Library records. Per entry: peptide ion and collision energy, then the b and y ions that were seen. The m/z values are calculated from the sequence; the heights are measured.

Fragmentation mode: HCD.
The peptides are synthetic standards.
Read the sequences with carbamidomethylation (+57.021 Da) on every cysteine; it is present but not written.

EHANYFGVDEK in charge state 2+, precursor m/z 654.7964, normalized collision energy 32
147.113 240 y1
267.109 999 b2
276.155 470 y2
338.146 340 b3
391.182 370 y3
452.189 100 b4
490.251 80 y4
547.272 370 y5
590.275 280 y10²⁺
615.252 100 b5
694.341 300 y6
762.321 50 b6
819.342 60 b7
857.404 170 y7
918.410 30 b8
971.447 230 y8
1033.437 50 b9
1042.484 440 y9
1162.480 10 b10

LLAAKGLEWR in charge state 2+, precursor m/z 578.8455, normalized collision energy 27
175.119 60 y1
227.175 430 b2
298.213 360 b3
361.198 470 y2
369.250 180 b4
394.724 120 y6²⁺
430.243 160 y7²⁺
465.761 999 y8²⁺
490.241 60 y3
497.345 70 b5
522.303 440 y9²⁺
554.366 40 b6
603.325 80 y4
660.346 829 y5
667.450 30 b7
788.441 340 y6
796.493 170 b8
859.478 270 y7
930.516 519 y8
982.572 20 b9
1043.600 20 y9

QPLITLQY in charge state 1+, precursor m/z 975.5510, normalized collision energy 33
226.119 263 b2
310.140 447 y2
339.203 999 b3
423.224 184 y3
452.287 447 b4
553.334 237 b5
666.419 210 b6
794.477 263 b7

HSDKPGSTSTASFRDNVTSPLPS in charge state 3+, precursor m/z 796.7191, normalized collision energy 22
203.103 699 y2
413.239 60 y4
468.220 20 b4
500.271 20 y5
601.319 10 y6
787.863 20 b15²⁺
894.419 50 b17²⁺
944.943 50 b18²⁺
988.459 200 b19²⁺
1036.985 10 b20²⁺
1085.559 10 y10
1093.527 999 b21²⁺

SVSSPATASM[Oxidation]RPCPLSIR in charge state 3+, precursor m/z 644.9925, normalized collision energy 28
175.119 20 y1
187.108 270 b2
274.140 50 b3
361.172 20 b4
573.300 10 y9²⁺
616.816 40 y10²⁺
652.334 60 y11²⁺
702.858 120 y12²⁺
738.377 110 y13²⁺
786.903 719 y14²⁺
830.419 170 y15²⁺
873.935 999 y16²⁺

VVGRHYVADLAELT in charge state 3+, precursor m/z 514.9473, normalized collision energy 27
120.066 350 y1
199.144 20 b2
233.150 110 y2
356.698 60 b6²⁺
406.232 70 b7²⁺
441.751 40 b8²⁺
499.264 599 b9²⁺
549.326 30 b5
555.806 529 b10²⁺
591.325 679 b11²⁺
655.846 999 b12²⁺
712.389 110 b6
811.457 40 b7
882.494 20 b8
997.521 60 b9
1110.605 30 b10
1181.643 20 b11
1310.685 30 b12

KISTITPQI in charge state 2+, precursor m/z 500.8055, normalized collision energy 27
132.102 320 y1
242.186 30 b2
260.160 100 y2
322.703 40 b6²⁺
329.218 30 b3
357.213 779 y3
371.229 30 b7²⁺
430.266 50 b4
435.258 20 b8²⁺
458.261 230 y4
543.350 290 b5
644.398 999 b6
741.451 80 b7
869.509 440 b8

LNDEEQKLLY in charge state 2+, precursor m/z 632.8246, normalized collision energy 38
182.081 999 y1
228.134 529 b2
295.165 430 y2
343.161 400 b3
429.204 20 b7²⁺
472.204 150 b4
536.344 280 y4
601.246 180 b5
664.403 60 y5
729.305 190 b6
793.445 50 y6
857.400 460 b7
922.488 20 y7
970.484 470 b8
1037.515 50 y8
1083.568 40 b9
1151.558 30 y9

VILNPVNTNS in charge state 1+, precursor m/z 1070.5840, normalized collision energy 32
213.160 360 b2
220.093 60 y2
326.244 210 b3
435.183 150 y4
440.287 310 b4
537.340 230 b5
631.305 999 y6
636.408 130 b6
745.348 130 y7

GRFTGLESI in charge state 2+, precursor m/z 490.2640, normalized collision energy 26
132.102 280 y1
214.130 10 b2
219.134 619 y2
316.679 30 b6²⁺
348.177 30 y3
381.201 50 b7²⁺
424.717 90 b8²⁺
462.246 30 b4
519.267 70 b5
632.352 400 b6
761.394 999 b7
848.426 440 b8

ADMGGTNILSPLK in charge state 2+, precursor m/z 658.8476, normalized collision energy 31
147.113 160 y1
187.071 200 b2
260.197 80 y2
318.112 40 b3
357.250 579 y3
375.133 30 b4
432.155 20 b5
444.282 589 y4
533.202 20 b6
557.366 330 y5
565.816 100 y11²⁺
647.245 30 b7
670.450 130 y6
760.329 60 b8
784.493 220 y7
885.540 130 y8
942.562 360 y9
999.583 999 y10
1130.624 170 y11
1245.651 20 y12

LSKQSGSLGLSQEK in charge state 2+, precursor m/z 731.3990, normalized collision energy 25
457.277 500 b4
631.341 999 y12²⁺
661.352 250 y6
674.857 500 y13²⁺
918.489 500 y9
1005.521 749 y10
1133.580 749 y11

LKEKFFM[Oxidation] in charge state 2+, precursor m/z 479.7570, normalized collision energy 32
166.053 509 y1
242.186 160 b2
313.122 410 y2
371.229 130 b3
423.215 390 y6²⁺
460.190 250 y3
588.285 210 y4
646.392 170 b5
717.328 999 y5
793.461 60 b6
845.423 380 y6

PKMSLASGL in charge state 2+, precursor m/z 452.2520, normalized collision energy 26
132.102 819 y1
189.123 999 y2
226.155 250 b2
276.155 509 y3
347.193 120 y4
357.195 90 b3
358.194 60 b7²⁺
386.705 170 b8²⁺
444.228 80 b4
547.309 20 y6
557.312 230 b5
628.349 609 b6
678.349 50 y7
715.381 569 b7
772.402 709 b8
806.444 150 y8